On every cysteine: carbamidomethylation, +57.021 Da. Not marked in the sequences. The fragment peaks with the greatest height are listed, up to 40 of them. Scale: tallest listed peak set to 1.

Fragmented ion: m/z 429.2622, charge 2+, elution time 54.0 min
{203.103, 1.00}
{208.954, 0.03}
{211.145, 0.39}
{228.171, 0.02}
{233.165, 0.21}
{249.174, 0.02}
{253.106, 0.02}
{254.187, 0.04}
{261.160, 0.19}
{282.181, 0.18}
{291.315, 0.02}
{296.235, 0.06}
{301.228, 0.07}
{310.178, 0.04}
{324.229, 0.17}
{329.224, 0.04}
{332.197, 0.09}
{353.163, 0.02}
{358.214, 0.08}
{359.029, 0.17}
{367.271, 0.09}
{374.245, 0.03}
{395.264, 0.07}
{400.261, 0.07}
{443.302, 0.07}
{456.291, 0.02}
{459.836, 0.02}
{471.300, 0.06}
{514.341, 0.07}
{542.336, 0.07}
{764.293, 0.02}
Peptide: FIAPLIPS
Confidence: probable, 95%
Other candidates: none close
Modifications: none; Elemental formula: C43H68N8O10; Theoretical neutral mass: 856.5058 Da; Precursor mass error: +4.7 ppm; Matched intensity: 71%; Backbone bonds with an ion: 4 of 7; Protein match: Uncharacterized protein LOC113522683 isoform X1 (LOC113522683, A0ABM3MQG5); Measured neutral mass: 856.510 Da; Residues the ladder does not order: F1-I2, P4-L5, P7-S8
Assigned peaks:
y2	203.103
PL internal	211.145
a2	233.165
b2	261.160
IAP internal	282.181
PLI internal	324.229
b3	332.197
IAPL internal	395.264
a5	514.341
b5	542.336

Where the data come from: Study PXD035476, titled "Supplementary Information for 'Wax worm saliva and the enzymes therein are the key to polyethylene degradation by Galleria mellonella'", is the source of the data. Sample species: Galleria mellonella. Saliva diluted in Tris-Cl/NaCl/DTT/glycerol buffer; tryptic peptides separated on Easy-nLC 1000 with PepMap C18 (15 cm), 60 min gradient; Q Exactive HF, data-dependent top-15 HCD, positive mode; Sequest/Proteome Discoverer search. Sample details: material: saliva; time: larva; medium: beeswax. For digestion, trypsin was used. Analysis was carried out on Q Exactive HF.